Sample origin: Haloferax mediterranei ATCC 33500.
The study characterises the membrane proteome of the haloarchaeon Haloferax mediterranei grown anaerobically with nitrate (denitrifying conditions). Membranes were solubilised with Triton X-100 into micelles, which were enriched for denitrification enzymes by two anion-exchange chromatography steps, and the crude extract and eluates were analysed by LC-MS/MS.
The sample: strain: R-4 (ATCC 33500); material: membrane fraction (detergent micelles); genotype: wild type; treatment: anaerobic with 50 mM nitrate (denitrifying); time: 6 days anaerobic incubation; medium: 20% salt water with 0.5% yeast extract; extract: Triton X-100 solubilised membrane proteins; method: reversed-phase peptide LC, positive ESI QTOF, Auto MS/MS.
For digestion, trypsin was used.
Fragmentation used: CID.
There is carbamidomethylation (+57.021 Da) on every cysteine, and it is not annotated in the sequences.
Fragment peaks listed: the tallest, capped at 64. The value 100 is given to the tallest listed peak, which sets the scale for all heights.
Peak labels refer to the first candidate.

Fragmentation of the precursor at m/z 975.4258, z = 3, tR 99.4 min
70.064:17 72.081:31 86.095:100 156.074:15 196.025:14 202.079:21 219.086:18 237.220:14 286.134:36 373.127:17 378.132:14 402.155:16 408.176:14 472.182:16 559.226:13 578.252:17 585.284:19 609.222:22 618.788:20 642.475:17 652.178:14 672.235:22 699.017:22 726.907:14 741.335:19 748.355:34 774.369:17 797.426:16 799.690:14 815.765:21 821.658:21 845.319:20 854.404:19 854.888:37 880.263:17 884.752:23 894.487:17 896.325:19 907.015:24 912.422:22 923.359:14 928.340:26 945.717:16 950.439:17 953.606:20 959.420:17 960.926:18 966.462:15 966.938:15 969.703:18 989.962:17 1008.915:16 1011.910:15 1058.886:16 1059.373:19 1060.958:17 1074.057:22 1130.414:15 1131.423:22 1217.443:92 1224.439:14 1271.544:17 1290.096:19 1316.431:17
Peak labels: y7 (928.340) | y8 +M (1059.373) | y9 +A (1130.414) | y10 +S (1217.443) | y10++ (609.222) | b3 +VGE (286.134) | b6 +EGL (585.284) | b7 +Y (748.355) | V immonium (72.081) | L/I immonium (86.095) | y9 13C (1131.423)
Plausible peptides:
1) VGEEGLYEM(ox)LVEDNISAMDDCDFEK (90%)
PTMs: oxidation on M9; Elemental formula: C122H186N28O49S3; Theoretical neutral mass: 2923.2086 Da; Mass error: +16.1 ppm; Bond coverage: 7 of 24; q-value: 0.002; Order taken from the database: V1-E3, E4-L6, E8-I15, D19-K25